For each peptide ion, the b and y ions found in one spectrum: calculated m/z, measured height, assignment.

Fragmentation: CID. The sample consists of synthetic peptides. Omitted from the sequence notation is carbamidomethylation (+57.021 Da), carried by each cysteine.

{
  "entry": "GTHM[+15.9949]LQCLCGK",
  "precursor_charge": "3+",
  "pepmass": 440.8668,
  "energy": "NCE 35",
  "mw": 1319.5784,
  "peakList": {"147.113": [195, "y1"],"159.076": [84, "b2"],"204.134": [446, "y2"],"222.089": [9, "b4^2+"],"239.128": [257, "y4^2+"],"278.631": [964, "b5^2+"],"296.135": [346, "b3"],"319.143": [1387, "y5^2+"],"342.660": [2263, "b6^2+"],"364.165": [2224, "y3"],"383.173": [623, "y6^2+"],"422.676": [2250, "b7^2+"],"439.715": [8, "y7^2+"],"443.171": [17, "b4"],"477.249": [3547, "y4"],"479.218": [922, "b8^2+"],"513.232": [290, "y8^2+"],"556.255": [825, "b5"],"559.233": [876, "b9^2+"],"581.762": [701, "y9^2+"],"587.744": [407, "b10^2+"],"632.286": [573, "y10^2+"],"637.280": [10000, "y5"],"684.313": [599, "b6"],"765.338": [445, "y6"],"844.344": [112, "b7"],"957.428": [60, "b8"]}
}

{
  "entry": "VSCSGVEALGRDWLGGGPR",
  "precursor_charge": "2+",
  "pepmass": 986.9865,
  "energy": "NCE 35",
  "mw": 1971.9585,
  "peakList": {"329.193": [310, "y3"],"347.138": [40, "b3"],"386.215": [224, "y4"],"434.170": [29, "b4"],"443.236": [565, "y5"],"491.192": [206, "b5"],"507.267": [98, "y9^2+"],"535.778": [158, "y10^2+"],"556.320": [551, "y6"],"590.260": [107, "b6"],"592.320": [306, "y11^2+"],"616.290": [64, "b12^2+"],"627.839": [3044, "y12^2+"],"692.360": [216, "y13^2+"],"709.330": [343, "b13^2+"],"719.303": [203, "b7"],"741.894": [143, "y14^2+"],"742.399": [10000, "y7"],"765.872": [93, "b14^2+"],"770.405": [658, "y15^2+"],"790.340": [194, "b8"],"794.383": [143, "b15^2+"],"813.921": [881, "y16^2+"],"851.404": [274, "b17^2+"],"857.426": [2087, "y8"],"893.936": [864, "y17^2+"],"899.931": [262, "b18^2+"],"937.452": [272, "y18^2+"],"960.445": [399, "b10"],"1013.528": [110, "y9"],"1070.549": [237, "y10"],"1116.547": [889, "b11"],"1183.633": [134, "y11"],"1231.574": [9458, "b12"],"1254.670": [426, "y12"],"1383.713": [140, "y13"],"1417.653": [377, "b13"],"1482.781": [24, "y14"],"1530.737": [880, "b14"],"1539.803": [42, "y15"],"1587.758": [508, "b15"],"1626.835": [50, "y16"],"1644.780": [538, "b16"],"1701.801": [644, "b17"],"1786.865": [5, "y17"],"1798.854": [271, "b18"]}
}

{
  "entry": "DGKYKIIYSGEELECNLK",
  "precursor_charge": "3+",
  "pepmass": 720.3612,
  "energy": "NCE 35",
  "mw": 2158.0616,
  "peakList": {"260.197": [275, "y2"],"301.151": [280, "b3"],"332.160": [112, "y5^2+"],"353.200": [193, "b6^2+"],"374.240": [781, "y3"],"388.702": [494, "y6^2+"],"409.742": [560, "b7^2+"],"453.223": [199, "y7^2+"],"464.214": [1057, "b4"],"491.274": [937, "b8^2+"],"534.270": [4553, "y4"],"546.255": [543, "y9^2+"],"563.301": [534, "b10^2+"],"589.772": [671, "y10^2+"],"592.309": [768, "b5"],"627.822": [1547, "b11^2+"],"663.313": [10000, "y5"],"671.303": [2417, "y11^2+"],"692.343": [6274, "b12^2+"],"705.393": [1487, "b6"],"748.885": [2900, "b13^2+"],"776.397": [6538, "y6"],"784.387": [450, "y13^2+"],"813.406": [2612, "b14^2+"],"818.477": [2296, "b7"],"848.435": [1287, "y14^2+"],"893.422": [1231, "b15^2+"],"905.440": [5239, "y7"],"929.966": [2478, "y15^2+"],"950.443": [1399, "b16^2+"],"981.540": [1707, "b8"],"994.014": [339, "y16^2+"],"1006.985": [2788, "b17^2+"],"1022.525": [74, "y17^2+"],"1034.482": [1436, "y8"],"1068.572": [833, "b9"],"1091.504": [2690, "y9"],"1125.594": [502, "b10"],"1178.536": [2369, "y10"],"1254.636": [376, "b11"],"1341.599": [650, "y11"],"1383.679": [232, "b12"],"1454.683": [87, "y12"],"1496.763": [11, "b13"],"1567.767": [56, "y13"],"1625.806": [40, "b14"],"1695.862": [10, "y14"]}
}